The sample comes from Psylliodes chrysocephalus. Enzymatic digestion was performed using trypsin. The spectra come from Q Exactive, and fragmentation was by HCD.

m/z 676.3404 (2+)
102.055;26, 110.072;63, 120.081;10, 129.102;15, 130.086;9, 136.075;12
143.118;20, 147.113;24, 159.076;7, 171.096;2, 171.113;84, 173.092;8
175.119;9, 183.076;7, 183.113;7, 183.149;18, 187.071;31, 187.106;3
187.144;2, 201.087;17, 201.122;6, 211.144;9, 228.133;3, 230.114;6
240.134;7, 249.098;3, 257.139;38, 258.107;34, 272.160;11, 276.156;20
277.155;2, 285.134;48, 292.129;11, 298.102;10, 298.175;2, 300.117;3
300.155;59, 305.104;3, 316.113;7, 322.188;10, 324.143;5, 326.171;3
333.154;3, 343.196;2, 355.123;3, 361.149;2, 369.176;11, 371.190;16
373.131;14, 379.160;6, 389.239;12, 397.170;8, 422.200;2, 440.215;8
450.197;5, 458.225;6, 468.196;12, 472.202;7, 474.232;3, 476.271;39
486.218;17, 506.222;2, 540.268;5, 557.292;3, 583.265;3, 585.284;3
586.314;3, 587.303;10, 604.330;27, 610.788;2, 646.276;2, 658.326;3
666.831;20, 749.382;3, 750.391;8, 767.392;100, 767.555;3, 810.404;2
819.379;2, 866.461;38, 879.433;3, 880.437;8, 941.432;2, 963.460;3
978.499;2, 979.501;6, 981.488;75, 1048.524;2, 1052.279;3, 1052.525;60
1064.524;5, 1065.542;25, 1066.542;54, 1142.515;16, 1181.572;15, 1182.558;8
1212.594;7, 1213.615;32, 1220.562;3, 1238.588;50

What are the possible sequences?
LGEADVYQSIEK
How sure: near certain

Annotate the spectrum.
[(767.392, "y6"), (171.113, "b2"), (981.488, "y8"), (1052.525, "y9"), (300.155, "b3"), (1238.588, "y11"), (476.271, "y4"), (866.461, "y7"), (258.107, "internal GEA"), (187.071, "internal GE"), (604.330, "y5"), (102.055, "imm. E"), (147.113, "y1"), (143.118, "a2"), (276.156, "y2"), (486.218, "b5"), (201.087, "internal EA"), (371.190, "b4"), (1181.572, "y10"), (129.102, "y1-H2O"), (389.239, "y3"), (136.075, "imm. Y"), (292.129, "internal YQ"), (272.160, "a3"), (587.303, "y5-NH3"), (298.102, "internal EAD-H2O"), (130.086, "y1-NH3"), (173.092, "internal EA-CO"), (183.076, "internal EA-H2O"), (159.076, "internal GE-CO"), (316.113, "internal EAD"), (183.113, "internal SI-H2O"), (458.225, "a5"), (201.122, "internal SI"), (379.160, "internal YQS"), (586.314, "y5-H2O"), (557.292, "a6"), (749.382, "y6-H2O"), (585.284, "b6"), (506.222, "internal DVYQ"), (361.149, "internal YQS-H2O"), (343.196, "a4"), (610.788, "y11-H2O++")]

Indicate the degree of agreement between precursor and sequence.
Using the theoretical m/z of 676.3406, one obtains an error of -0.3 ppm.

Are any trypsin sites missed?
The peptide contains none.